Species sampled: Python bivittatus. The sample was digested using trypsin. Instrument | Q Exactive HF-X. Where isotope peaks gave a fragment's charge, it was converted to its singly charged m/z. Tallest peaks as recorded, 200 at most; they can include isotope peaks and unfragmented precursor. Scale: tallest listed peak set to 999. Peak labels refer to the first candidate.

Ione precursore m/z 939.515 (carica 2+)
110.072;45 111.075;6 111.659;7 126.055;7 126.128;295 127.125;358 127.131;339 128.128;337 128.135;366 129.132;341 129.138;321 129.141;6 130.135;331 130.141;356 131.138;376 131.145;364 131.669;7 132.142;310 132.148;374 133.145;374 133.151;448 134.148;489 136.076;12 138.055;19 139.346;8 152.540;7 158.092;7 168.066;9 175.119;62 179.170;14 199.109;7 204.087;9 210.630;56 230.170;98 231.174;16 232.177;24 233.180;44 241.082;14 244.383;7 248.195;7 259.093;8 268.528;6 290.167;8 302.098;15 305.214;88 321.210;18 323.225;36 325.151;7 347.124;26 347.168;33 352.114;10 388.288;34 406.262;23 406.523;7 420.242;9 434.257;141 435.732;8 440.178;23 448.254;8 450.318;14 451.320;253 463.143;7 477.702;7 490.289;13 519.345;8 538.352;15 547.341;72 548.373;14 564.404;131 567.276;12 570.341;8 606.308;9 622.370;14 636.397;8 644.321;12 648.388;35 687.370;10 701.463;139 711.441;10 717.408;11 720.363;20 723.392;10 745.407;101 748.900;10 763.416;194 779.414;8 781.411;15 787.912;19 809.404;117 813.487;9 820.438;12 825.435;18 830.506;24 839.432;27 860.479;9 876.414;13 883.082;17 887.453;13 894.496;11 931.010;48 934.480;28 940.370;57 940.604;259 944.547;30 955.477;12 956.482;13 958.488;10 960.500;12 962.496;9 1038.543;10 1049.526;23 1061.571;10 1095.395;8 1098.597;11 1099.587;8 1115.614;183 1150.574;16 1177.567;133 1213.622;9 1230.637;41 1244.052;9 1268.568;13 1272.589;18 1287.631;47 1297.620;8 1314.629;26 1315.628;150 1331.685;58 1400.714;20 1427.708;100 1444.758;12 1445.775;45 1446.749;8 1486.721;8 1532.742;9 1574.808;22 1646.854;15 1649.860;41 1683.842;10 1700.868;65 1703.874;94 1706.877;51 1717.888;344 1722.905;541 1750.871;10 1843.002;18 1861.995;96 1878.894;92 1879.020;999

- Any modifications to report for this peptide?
  Yes. Modification entry: a TMTpro tag on the N-terminus and a TMTpro tag on K11.

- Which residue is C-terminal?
  It is lysine (K).

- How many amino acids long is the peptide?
  It has 11 residues.

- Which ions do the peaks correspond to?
  451.320,y1 +K(tmtpro)
564.404,y2 +L
701.463,y3 +H
830.506,y4 +E
944.547,y5 +N
1115.614,y7 +GN
1230.637,y8 +D
1331.685,y9 +T
434.257,b1 +(tmtpro)-E
547.341,b2 +L
648.388,b3 +T
763.416,b4 +D
820.438,b5 +G
934.480,b6 +N
1177.567,b8 +NE
1314.629,b9 +H
1427.708,b10 +L
813.487,y4-NH3
1213.622,y8-NH3
745.407,b4-H2O
406.262,a1
519.345,a2
110.072,imm(H)
305.214,intact tag
126.128,reporter
127.125,reporter
127.131,reporter
128.128,reporter
128.135,reporter
129.132,reporter
129.138,reporter
129.141,reporter
130.135,reporter
130.141,reporter
131.138,reporter
131.145,reporter
132.142,reporter
132.148,reporter
133.145,reporter
133.151,reporter
134.148,reporter
111.075,imm(H) M+1

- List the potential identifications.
  (tmtpro)-ELTDGNNEHLK(tmtpro)
ID confidence: 99%

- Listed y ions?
  y1, y2, y3, y4, y5, y7, y8 and y9.

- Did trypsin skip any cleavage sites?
  Missed cleavages: none.